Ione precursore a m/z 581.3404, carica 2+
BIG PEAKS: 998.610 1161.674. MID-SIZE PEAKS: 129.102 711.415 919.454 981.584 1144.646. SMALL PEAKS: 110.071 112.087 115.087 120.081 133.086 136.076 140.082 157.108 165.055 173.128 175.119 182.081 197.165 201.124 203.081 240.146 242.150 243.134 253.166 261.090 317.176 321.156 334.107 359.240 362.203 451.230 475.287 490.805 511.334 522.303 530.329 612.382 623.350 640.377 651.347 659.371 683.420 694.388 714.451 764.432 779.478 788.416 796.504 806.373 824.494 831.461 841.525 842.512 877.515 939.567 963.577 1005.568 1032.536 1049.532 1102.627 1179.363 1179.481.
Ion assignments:
* 1161.674 = parent
* 711.415 = b(6)
* 640.377 = b(5)
* 136.076 = imm Y
* 824.494 = b(7)
* 796.504 = a(7)
* 1005.568 = y(8)
* 877.515 = y(7)
* 112.087 = imm R-NH3
* 321.156 = y(2)-NH3
* 522.303 = y(4)
* 182.081 = y(1)
* 694.388 = b(6)-NH3
* 317.176 = y(5)-H2O²⁺
* 764.432 = y(6)
* 623.350 = b(5)-NH3
* 683.420 = a(6)
* 490.805 = b(8)²⁺
* 511.334 = b(4)
* 963.577 = b(8)-NH3
* 612.382 = a(5)
* 651.347 = y(5)
Call: RQILEALRY
How sure: confident
PTMs: none; Chemical formula: C52H88N16O14; Monoisotopic mass: 1160.6666 Da; Precursor error: -0.3 ppm; Share of listed intensity explained: 39%; Backbone bonds with an ion: 8 of 8; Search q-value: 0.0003; From protein: Peripheral plasma membrane protein CASK (CASK, O14936); Precursor neutral mass: 1160.666 Da
Likely co-fragmented peptide: ISMDLQLTNK, charge 2, m/z 581.81; its peaks: b(2) 201.124, y(3) 362.203, y(4) 475.287, y(7) 831.461, y(9) 1049.532

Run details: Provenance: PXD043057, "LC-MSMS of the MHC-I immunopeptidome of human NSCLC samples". Material from Homo sapiens was analysed. Experimental condition: material: lung tumor tissue; clinical group: non-small cell lung carcinoma; extract: MHC class I immunoprecipitation (W6/32), eluted peptides. The spectra come from peptides that were not subjected to protease digestion. Run on orbitrap.